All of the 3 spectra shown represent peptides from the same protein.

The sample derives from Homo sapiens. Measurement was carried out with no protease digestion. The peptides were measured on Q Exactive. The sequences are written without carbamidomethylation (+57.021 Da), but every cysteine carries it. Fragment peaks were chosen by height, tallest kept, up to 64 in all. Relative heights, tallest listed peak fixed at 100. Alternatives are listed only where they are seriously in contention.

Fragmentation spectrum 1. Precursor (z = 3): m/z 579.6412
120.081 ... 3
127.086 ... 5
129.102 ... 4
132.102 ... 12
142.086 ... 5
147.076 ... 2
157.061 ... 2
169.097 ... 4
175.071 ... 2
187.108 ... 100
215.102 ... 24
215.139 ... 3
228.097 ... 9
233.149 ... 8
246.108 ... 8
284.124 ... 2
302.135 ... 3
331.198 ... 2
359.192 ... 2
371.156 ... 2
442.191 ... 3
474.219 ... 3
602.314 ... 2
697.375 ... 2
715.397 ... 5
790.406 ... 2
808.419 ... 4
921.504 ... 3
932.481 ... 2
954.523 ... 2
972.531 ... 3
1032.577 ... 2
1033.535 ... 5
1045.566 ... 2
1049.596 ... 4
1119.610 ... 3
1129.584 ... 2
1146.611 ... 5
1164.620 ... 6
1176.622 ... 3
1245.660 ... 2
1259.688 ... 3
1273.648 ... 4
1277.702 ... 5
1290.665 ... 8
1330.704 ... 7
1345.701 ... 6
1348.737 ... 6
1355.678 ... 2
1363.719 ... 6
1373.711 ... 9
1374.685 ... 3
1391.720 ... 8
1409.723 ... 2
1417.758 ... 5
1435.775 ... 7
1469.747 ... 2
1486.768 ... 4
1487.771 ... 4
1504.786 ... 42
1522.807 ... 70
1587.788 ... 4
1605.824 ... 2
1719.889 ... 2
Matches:
#1 DVSSALDKLKEFGNTL	confident
Fragment matches:
- y1, 132.10
- y2, 233.15
- y7, 808.42
- y8, 921.50
- y9, 1049.60
- y10, 1164.62
- y11, 1277.70
- y12, 1348.74
- y13, 1435.78
- y14, 1522.81
- b2, 215.10
- b3, 302.14
- b15, 1605.82
- y2-H2O, 215.14
- y7-H2O, 790.41
- y9-NH3, 1032.58
- y10-H2O, 1146.61
- y11-H2O, 1259.69
- y13-H2O, 1417.76
- b3-H2O, 284.12
- b4-H2O, 371.16
- b5-H2O, 442.19
- b14-H2O, 1486.77
- b15-H2O, 1587.79
- a2, 187.11
- internal SS-CO, 147.08
- internal SS-H2O, 157.06
- internal SS, 175.07
- internal SSA-H2O, 228.10
- internal SSA, 246.11
- internal SSAL, 359.19
- F immonium, 120.08
- b14-H2O M+1, 1487.77

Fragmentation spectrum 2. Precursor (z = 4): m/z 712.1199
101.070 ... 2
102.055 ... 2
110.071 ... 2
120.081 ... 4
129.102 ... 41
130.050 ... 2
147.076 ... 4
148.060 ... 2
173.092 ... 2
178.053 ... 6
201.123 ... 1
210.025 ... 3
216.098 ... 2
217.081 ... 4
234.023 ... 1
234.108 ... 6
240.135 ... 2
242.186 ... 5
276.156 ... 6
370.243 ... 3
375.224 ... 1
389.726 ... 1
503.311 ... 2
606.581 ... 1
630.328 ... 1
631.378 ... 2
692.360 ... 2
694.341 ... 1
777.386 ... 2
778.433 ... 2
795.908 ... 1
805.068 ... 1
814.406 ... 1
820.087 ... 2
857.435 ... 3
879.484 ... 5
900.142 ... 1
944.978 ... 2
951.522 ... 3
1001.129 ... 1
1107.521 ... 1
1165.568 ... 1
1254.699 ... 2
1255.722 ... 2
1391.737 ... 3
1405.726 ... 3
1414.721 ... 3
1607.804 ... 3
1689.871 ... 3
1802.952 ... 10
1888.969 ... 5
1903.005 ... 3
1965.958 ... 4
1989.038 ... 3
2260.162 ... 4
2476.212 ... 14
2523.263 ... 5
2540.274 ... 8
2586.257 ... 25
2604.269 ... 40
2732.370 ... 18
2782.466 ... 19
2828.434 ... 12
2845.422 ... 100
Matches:
#1 IKQSELSAKM[Oxidation]REWFSETFQKVKE	confident
Fragment matches:
- y1, 148.06
- y2, 276.16
- y3, 375.22
- y4, 503.31
- y5, 631.38
- y6, 778.43
- y6^2, 389.73
- y7, 879.48
- y13^2, 857.44
- y18, 2260.16
- y20, 2476.21
- y21, 2604.27
- y22, 2732.37
- b2, 242.19
- b3, 370.24
- b22^3, 900.14
- y1-H2O, 130.05
- y21-CH4SO, 2540.27
- y21-H2O, 2586.26
- Q immonium, 101.07
- E immonium, 102.06
- F immonium, 120.08

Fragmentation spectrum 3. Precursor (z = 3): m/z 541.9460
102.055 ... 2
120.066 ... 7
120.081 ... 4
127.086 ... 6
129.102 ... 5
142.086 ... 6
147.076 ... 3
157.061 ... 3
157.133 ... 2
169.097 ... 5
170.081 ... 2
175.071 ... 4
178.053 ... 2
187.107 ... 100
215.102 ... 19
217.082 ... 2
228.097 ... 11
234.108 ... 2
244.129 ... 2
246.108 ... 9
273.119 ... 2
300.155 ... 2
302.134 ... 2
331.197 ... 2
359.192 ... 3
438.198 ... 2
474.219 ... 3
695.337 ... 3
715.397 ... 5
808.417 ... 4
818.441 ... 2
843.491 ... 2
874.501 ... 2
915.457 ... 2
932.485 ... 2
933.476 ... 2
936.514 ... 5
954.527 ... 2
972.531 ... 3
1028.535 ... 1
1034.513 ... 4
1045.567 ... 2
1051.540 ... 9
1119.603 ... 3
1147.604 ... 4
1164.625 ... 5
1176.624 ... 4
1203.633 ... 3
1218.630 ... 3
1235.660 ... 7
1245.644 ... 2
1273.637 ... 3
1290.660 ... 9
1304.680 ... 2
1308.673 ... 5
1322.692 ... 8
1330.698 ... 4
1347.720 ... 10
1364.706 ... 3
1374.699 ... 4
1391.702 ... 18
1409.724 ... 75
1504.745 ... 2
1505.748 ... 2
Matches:
#1 DVSSALDKLKEFGNT	confident
Fragment matches:
- y1, 120.07
- y2, 234.11
- y4, 438.20
- y6, 695.34
- y7, 808.42
- y8, 936.51
- y9, 1051.54
- y10, 1164.63
- y11, 1235.66
- y12, 1322.69
- y13, 1409.72
- b2, 215.10
- b3, 302.13
- y1-H2O, 102.06
- y2-NH3, 217.08
- y3-H2O, 273.12
- y9-NH3, 1034.51
- y10-NH3, 1147.60
- y11-NH3, 1218.63
- y12-H2O, 1304.68
- y13-H2O, 1391.70
- a2, 187.11
- internal SS-CO, 147.08
- internal SS-H2O, 157.06
- internal SS, 175.07
- internal SSA-H2O, 228.10
- internal DK, 244.13
- internal SSA, 246.11
- internal ALD, 300.16
- internal SSAL, 359.19
- F immonium, 120.08

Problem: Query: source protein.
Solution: Apolipoprotein C-I (APOC1, P02654).

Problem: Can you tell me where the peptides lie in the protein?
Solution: DVSSALDKLKEFGNT (29-43), DVSSALDKLKEFGNTL (29-44), IKQSELSAKMREWFSETFQKVKE (55-77).

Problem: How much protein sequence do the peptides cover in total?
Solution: 39 out of 83 residues (47%).